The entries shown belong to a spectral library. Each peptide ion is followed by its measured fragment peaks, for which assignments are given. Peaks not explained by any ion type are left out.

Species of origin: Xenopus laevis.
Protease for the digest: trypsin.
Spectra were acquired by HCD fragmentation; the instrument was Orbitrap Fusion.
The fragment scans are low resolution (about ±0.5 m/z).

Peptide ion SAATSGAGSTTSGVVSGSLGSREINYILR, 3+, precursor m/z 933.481
> 131.14 140 = a2
> 158.95 222 = b2
> 175.15 80 = y1
> 201.23 72 = y3(2+)
> 230.07 108 = b3
> 313.19 106 = b4-H2O
> 331.17 66 = b4
> 400.15 107 = b5-H2O
> 457.11 101 = b6-H2O
> 475.21 72 = b6
> 546.11 61 = b7
> 783.06 111 = y14(2+)
> 832.33 79 = y15(2+)
> 910.66 226 = y17(2+)
> 954.15 428 = y18(2+)
> 1004.61 327 = y19(2+) or b23(2+)
> 1055.17 329 = y20(2+)
> 1098.78 447 = y21(2+)
> 1127.23 1000 = y22(2+)
> 1162.73 527 = y23(2+)
> 1191.15 732 = y24(2+)
> 1234.73 635 = y25(2+) or b15
> 1285.15 173 = y26(2+)
> 1312.73 51 = b28(2+)
> 1321.57 119 = b16
> 1646.83 47 = y15-NH3
Confidence: almost certain, 99%

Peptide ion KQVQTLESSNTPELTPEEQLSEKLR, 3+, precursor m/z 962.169
> 129.12 156 = b2(2+)
> 175.06 100 = y1
> 356.17 189 = b3
> 416.28 91 = y3
> 614.62 446 = y10(2+)
> 632.26 159 = y5
> 665.28 234 = y11(2+)
> 698.48 208 = b6
> 713.06 201 = y12-H2O(2+) or b13-H2O(2+)
> 722.15 223 = y12(2+) or b13(2+)
> 827.35 222 = b7
> 835.27 261 = y14(2+)
> 985.95 109 = y17(2+)
> 1002.46 155 = y8
> 1070.55 125 = b19(2+)
> 1199.52 128 = b11-NH3
> 1201.24 158 = y21(2+)
> 1216.56 412 = b11
> 1217.65 231 = b11 13C
> 1228.59 1000 = y10
> 1229.59 736 = y10 13C
> 1329.65 318 = y11
> 1330.64 121 = y11 13C
> 1442.75 175 = y12 or b13
> 1555.80 75 = b14
> 1656.71 80 = b15
> 1668.84 159 = y14
> 1669.76 127 = y14 13C
Confidence: almost certain, 99%

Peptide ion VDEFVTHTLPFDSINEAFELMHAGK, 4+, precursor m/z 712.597
> 120.22 343 = imm F
> 129.10 328 = y1-H2O
> 187.08 693 = a2
> 215.11 958 = b2
> 275.23 698 = y3
> 316.15 243 = a3
> 343.99 224 = b3
> 394.16 221 = y4-H2O
> 412.15 614 = y4
> 466.81 435 = y8(2+)
> 543.26 604 = y5
> 590.16 310 = b5
> 656.30 562 = y6
> 785.33 694 = y7
> 786.37 413 = y7 13C
> 903.59 706 = y16(2+)
> 929.39 511 = b8
> 932.39 1000 = y8
> 933.37 580 = y8 13C
> 1003.39 734 = y9
> 1004.50 332 = y9 13C
> 1024.53 261 = b9-H2O
> 1042.50 201 = b9
> 1132.53 372 = y10
> 1133.58 254 = y10 13C
> 1246.60 831 = y11
> 1247.55 707 = y11 13C
Confidence: almost certain, 99%

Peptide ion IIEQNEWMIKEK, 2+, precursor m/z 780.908
> 129.16 376 = y1-H2O
> 147.13 249 = y1
> 199.25 1000 = a2
> 227.14 438 = b2
> 258.15 216 = y2-H2O
> 276.16 237 = y2
> 356.20 132 = b3
> 386.25 73 = y3-H2O
> 404.22 301 = y3
> 405.17 102 = y3 13C
> 517.29 197 = y4
> 648.27 222 = y5
> 724.53 208 = y11(2+)
> 834.37 143 = y6
> 913.37 81 = b7
> 963.37 98 = y7
> 1077.50 224 = y8
> 1078.51 105 = y8 13C
> 1129.56 71 = a9
> 1188.48 139 = y9-NH3
> 1189.53 128 = y9-NH3 13C
> 1205.50 151 = y9
> 1316.65 67 = y10-H2O
> 1317.62 119 = y10-NH3
> 1318.65 74 = y10-NH3 13C
> 1334.56 388 = y10
> 1335.69 334 = y10 13C
Confidence: almost certain, 99%

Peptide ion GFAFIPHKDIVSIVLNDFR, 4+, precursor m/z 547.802
> 120.18 252 = imm F
> 177.12 1000 = a2
> 205.09 348 = b2
> 219.04 285 = y3(2+)
> 276.16 342 = b3 or y4(2+)
> 322.07 772 = y2
> 423.09 210 = b4
> 551.24 782 = y4
> 552.23 304 = y4 13C
> 664.22 761 = y5
> 665.27 383 = y5 13C
> 763.35 285 = y6
> 963.46 66 = y8
> 1062.46 48 = y9
> 1108.49 36 = b10-H2O
Confidence: almost certain, 99%

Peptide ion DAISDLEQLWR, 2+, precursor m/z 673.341
> 157.01 156 = y1-H2O
> 175.08 272 = y1
> 187.03 212 = b2
> 300.10 180 = b3
> 361.20 232 = y2
> 474.30 260 = y3
> 602.40 291 = y4
> 731.40 449 = y5
> 732.35 187 = y5 13C
> 844.40 310 = y6
> 845.39 186 = y6 13C
> 959.44 300 = y7
> 1046.50 1000 = y8
> 1047.56 515 = y8 13C
Confidence: almost certain, 99%